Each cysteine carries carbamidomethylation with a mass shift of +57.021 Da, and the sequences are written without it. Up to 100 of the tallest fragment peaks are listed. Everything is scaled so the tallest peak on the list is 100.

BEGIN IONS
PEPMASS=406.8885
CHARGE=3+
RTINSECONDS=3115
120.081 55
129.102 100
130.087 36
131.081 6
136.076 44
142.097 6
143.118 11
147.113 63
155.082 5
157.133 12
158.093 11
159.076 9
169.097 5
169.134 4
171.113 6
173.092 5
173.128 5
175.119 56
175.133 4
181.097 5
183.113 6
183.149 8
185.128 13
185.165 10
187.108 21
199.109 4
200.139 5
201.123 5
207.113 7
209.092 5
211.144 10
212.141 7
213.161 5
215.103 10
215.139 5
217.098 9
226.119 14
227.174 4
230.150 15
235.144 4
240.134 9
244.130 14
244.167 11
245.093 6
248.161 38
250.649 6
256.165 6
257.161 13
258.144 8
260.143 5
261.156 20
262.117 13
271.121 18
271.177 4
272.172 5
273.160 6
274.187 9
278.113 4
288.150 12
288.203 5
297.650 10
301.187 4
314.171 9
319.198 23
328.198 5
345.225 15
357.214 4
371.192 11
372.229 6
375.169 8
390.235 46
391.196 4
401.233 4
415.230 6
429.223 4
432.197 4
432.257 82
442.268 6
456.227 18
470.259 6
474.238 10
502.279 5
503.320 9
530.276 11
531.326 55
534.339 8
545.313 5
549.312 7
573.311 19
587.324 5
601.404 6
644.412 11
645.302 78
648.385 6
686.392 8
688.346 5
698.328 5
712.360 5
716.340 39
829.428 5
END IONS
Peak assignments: 147.11 y1+ | 248.16 y2+ | 319.20 y3+ | 390.24 y4+ | 503.32 y5+ | 288.15 b2+ | 401.23 b3+ | 201.12 b3++ | 530.28 b4+ | 645.30 b5+ | 716.34 b6+ | 829.43 b7+ | 129.10 y1-H2O+ | 130.09 y1-NH3+ | 230.15 y2-H2O+ | 301.19 y3-H2O+ | 187.11 y4-NH3++ | 271.12 b2-NH3+ | 698.33 b6-H2O+ | 502.28 a4+ | 688.35 a6+ | 226.12 internal AAT-H2O | 244.13 internal AAT | 256.17 internal ALA | 357.21 internal LAAT | 371.19 internal DALA
ID: MRIEDALAATK
Reliability: 99%
Matched intensity: 42% | Backbone bonds with an ion: 9 of 10 | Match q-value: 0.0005 | Order taken from the database: M1-R2

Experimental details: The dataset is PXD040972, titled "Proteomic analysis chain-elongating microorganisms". Sample conditions: organism: Clostridium kluyveri-dominated enrichment culture; material: cell pellet; medium: mineral medium. The proteins underwent trypsin digestion. The mass spectrometer used was Q Exactive, with HCD as the fragmentation method.